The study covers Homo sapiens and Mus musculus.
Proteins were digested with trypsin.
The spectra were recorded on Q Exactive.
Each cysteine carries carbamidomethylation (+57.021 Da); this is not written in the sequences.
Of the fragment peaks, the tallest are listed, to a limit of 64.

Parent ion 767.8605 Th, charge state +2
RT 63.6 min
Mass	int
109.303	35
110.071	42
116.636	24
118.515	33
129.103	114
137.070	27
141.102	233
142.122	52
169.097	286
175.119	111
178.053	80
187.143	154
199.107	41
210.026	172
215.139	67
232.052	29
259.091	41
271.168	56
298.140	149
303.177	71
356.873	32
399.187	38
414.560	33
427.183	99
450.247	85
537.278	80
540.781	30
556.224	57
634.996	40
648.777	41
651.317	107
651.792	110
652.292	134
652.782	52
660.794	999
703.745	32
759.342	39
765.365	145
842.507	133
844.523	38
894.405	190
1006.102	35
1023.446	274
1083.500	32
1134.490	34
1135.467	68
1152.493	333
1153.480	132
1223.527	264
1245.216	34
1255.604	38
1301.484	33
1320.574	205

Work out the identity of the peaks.
660.79 -> y11 2+, 1152.49 -> y9, 169.10 -> internal PA, 1023.45 -> y8, 1223.53 -> y10, 141.10 -> internal PA-CO, 1320.57 -> y11, 894.41 -> y7, 187.14 -> a2, 298.14 -> internal PAE, 765.37 -> y6, 652.29 -> y11-H2O 2+ 13C, 175.12 -> y1, 651.79 -> y11-H2O 2+, 651.32 -> y5, 427.18 -> internal PAEE, 450.25 -> y3, 537.28 -> y4, 303.18 -> y2, 1135.47 -> y9-NH3, 215.14 -> b2, 556.22 -> internal PAEEE, 259.09 -> internal EE, 199.11 -> internal TP, 759.34 -> p-NH3 2+, 399.19 -> internal TPAE, 1134.49 -> y9-H2O

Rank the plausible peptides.
LTPAEEENNSFQR
Reliability: secure
Other contenders: -

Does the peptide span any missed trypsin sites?
The peptide contains none.